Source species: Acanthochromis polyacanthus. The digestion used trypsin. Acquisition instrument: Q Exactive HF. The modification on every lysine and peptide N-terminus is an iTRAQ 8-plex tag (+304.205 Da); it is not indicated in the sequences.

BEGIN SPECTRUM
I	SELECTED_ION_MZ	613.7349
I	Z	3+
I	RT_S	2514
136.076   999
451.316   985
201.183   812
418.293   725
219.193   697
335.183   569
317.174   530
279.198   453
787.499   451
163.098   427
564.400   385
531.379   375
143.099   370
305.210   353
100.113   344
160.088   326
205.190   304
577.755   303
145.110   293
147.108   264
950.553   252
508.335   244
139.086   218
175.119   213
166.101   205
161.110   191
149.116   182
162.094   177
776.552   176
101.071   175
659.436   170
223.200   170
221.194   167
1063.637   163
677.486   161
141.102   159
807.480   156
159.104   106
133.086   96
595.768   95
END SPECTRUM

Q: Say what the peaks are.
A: 451.32 y1, 564.40 y2, 677.49 y3, 776.55 y4, 418.29 b1, 531.38 b2, 659.44 b3, 787.50 b4, 950.55 b5, 1063.64 b6, 101.07 imm. Q, 136.08 imm. Y, 305.21 cleaved tag

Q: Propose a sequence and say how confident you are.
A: LLQQYLVLLK
How sure: confident, 99%

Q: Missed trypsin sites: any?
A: None were missed.